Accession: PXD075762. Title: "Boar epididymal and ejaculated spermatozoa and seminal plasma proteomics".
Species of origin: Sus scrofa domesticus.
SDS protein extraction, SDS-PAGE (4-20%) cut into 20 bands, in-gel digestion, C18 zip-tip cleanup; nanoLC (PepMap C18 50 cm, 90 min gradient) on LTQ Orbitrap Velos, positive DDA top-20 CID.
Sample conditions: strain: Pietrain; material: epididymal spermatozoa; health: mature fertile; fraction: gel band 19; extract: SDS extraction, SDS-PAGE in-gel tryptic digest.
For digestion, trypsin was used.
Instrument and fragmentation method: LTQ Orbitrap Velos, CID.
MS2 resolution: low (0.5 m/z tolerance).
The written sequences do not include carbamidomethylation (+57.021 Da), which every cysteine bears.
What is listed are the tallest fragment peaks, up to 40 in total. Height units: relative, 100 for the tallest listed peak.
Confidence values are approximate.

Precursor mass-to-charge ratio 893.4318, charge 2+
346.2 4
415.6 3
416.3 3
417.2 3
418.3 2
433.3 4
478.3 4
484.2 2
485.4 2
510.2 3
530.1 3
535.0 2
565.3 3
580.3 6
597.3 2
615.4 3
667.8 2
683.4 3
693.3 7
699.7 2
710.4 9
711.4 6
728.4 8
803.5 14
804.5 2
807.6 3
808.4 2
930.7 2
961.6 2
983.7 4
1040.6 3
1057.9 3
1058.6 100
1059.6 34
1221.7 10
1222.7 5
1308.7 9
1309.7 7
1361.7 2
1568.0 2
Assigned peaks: 803.5 = y7; 961.6 = y9; 1058.6 = y10; 1221.7 = y11; 1308.7 = y12; 478.3 = b4; 565.3 = b5; 728.4 = b6; 1040.6 = y10-H2O; 710.4 = b6-H2O; 804.5 = y7 isotope; 1059.6 = y10 isotope; 1222.7 = y11 isotope; 1309.7 = y12 isotope
Best candidate: ISNYSYPASPESTELK
Match confidence: good, 90%
Close rivals: none
Chemical formula: C79H120N18O29 | Matched intensity: 72% | Backbone bonds with an ion: 5 of 15 | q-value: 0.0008 | Precursor neutral mass: 1784.849 Da | Order not shown by the fragments: I1-Y4, A8-S9, P10-K16